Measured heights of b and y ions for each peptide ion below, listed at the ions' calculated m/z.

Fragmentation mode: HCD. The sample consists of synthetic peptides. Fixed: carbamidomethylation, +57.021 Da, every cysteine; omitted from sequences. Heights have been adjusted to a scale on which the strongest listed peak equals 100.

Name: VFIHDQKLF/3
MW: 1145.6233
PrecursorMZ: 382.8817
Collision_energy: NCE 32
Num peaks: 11
166.086 52 y1
247.144 4 b2
279.170 18 y2
394.208 100 y6^2+
407.265 16 y3
450.751 13 y7^2+
524.285 8 y8^2+
535.324 11 y4
650.351 18 y5
787.410 32 y6
900.494 4 y7

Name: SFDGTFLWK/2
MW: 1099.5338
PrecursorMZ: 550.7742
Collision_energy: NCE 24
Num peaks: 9
147.113 10 y1
235.108 33 b2
333.192 8 y2
350.135 11 b3
446.276 4 y3
507.258 4 y8^2+
694.392 3 y5
751.414 17 y6
866.441 100 y7

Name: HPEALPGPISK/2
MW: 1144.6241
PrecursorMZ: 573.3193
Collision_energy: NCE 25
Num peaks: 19
147.113 5 y1
234.145 19 y2
235.119 39 b2
364.162 2 b3
400.208 2 b8^2+
435.199 2 b4
444.282 2 y4
500.267 2 b10^2+
501.303 1 y5
504.790 100 y10^2+
548.283 11 b5
598.356 25 y6
702.357 5 b7
711.440 3 y7
782.477 6 y8
911.520 16 y9
912.494 8 b9
999.526 2 b10
1008.572 17 y10

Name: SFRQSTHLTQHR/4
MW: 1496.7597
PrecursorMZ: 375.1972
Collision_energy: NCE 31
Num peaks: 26
156.593 12 y2^2+
175.119 83 y1
196.108 3 b3^2+
260.137 2 b4^2+
264.481 9 y6^3+
271.146 5 y4^2+
312.178 53 y2
327.688 11 y5^2+
391.209 13 b3
396.217 23 y6^2+
421.894 11 y10^3+
422.707 16 b7^2+
440.236 29 y3
470.916 25 y11^3+
479.249 5 b8^2+
490.257 6 y8^2+
519.267 9 b4
529.773 7 b9^2+
541.284 100 y4
554.286 2 y9^2+
606.299 6 b5
654.368 52 y5
662.331 2 b11^2+
707.347 15 b6
791.427 5 y6
844.406 5 b7